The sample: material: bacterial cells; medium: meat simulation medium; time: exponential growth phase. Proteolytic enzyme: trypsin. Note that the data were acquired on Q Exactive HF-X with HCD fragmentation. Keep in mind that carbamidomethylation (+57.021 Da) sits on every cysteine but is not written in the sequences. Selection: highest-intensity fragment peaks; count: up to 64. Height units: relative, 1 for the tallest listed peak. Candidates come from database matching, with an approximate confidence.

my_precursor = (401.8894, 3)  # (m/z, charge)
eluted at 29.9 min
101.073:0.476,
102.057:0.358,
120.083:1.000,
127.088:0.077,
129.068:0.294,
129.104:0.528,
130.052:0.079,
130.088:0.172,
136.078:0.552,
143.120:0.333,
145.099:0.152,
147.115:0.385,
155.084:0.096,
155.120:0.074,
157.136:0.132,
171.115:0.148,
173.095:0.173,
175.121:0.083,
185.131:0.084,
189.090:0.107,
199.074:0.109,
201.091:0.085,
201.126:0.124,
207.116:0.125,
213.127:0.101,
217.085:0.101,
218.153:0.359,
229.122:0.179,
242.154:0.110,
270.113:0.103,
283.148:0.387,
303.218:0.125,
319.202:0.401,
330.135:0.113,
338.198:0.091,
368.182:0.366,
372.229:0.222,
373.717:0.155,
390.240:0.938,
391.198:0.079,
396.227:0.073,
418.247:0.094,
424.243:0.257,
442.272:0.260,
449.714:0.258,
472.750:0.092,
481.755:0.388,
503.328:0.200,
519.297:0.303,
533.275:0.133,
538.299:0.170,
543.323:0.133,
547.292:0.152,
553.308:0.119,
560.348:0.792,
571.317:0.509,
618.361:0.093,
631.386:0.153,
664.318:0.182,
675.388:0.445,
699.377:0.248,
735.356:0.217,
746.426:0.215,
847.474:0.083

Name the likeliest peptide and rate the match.
GALDTAGVTDRK 99%

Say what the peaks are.
| m/z | ion |
|---|---|
| 147.12 | y1 |
| 303.22 | y2 |
| 418.25 | y3 |
| 519.30 | y4 |
| 618.36 | y5 |
| 675.39 | y6 |
| 338.20 | y6++ |
| 746.43 | y7 |
| 373.72 | y7++ |
| 847.47 | y8 |
| 424.24 | y8++ |
| 481.76 | y9++ |
| 538.30 | y10++ |
| 129.07 | b2 |
| 242.15 | b3 |
| 129.10 | y1-H2O |
| 130.09 | y1-NH3 |
| 472.75 | y9-H2O++ |
| 101.07 | a2 |
Probable co-eluting peptide: KIAEEAGLATAK, 3+, precursor 401.24. Ions: y2 218.15, y3 319.20, y4 390.24, b4 442.27, y5 503.33, y6 560.35, b5 571.32, y7 631.39, b7 699.38